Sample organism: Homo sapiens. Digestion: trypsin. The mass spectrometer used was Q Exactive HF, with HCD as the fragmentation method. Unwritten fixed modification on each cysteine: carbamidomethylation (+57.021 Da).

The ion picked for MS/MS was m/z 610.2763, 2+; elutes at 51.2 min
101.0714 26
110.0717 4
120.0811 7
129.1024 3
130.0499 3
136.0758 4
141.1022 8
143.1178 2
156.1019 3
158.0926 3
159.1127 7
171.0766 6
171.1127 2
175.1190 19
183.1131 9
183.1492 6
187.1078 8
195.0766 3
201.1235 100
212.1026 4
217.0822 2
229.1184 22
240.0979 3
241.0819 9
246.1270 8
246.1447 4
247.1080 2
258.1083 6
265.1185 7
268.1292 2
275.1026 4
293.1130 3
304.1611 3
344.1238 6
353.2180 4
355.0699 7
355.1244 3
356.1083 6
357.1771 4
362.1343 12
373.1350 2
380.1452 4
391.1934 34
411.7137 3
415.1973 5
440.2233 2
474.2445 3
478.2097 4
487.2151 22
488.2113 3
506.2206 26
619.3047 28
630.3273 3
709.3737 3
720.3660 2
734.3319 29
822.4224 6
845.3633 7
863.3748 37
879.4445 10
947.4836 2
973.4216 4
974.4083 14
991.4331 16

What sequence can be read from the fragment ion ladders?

Precursor m/z 610.2763 at 2+ works out to 1218.538 Da neutral mass.

The y-ion series, read from the C-terminus, with a start of 19.018 (water plus a proton):
y1 175.1190: +156.1012 = R
y2 304.1611: +129.0421 = E
y3 391.1934: +87.0323 = S
y4 506.2206: +115.0272 = D
y5 619.3047: +113.0841 = L/I
y6 734.3319: +115.0272 = D
y7 863.3748: +129.0429 = E
y8 991.4331: +128.0583 = Q
Step from the final y ion to the whole peptide (MH+): 228.11 = a gap consistent with D + L/I, or E + V, or M + P

In the b series, reading runs from the N-terminus and begins at a proton (1.007):
b2 229.1184: +228.1111 = a gap consistent with D + L/I, or E + V, or M + P
b3 357.1771: +128.0587 = Q

So far the sequence reads [gap 228.1111]QEDLDSER, with masses in place of the unread parts. L stands for leucine or isoleucine, which have the same mass.

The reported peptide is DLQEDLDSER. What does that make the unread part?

Gap 228.1111 -> DL (228.111)
Calculated mass 1218.536 Da; observed 1218.538 Da.

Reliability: 99%
Peak assignments: 101.0714 Imm-Q, 158.0926 y1-NH3, 175.1190 y1, 201.1235 a2, 217.0822 internal SE, 229.1184 b2, 240.0979 internal QE-H2O, 258.1083 internal QE, 304.1611 y2, 355.1244 internal QED-H2O, 357.1771 b3, 373.1350 internal QED, 391.1934 y3, 487.2151 y8-H2O²⁺, 488.2113 y4-H2O, 506.2206 y4, 619.3047 y5, 734.3319 y6, 845.3633 y7-H2O, 863.3748 y7, 973.4216 y8-H2O, 974.4083 y8-NH3, 991.4331 y8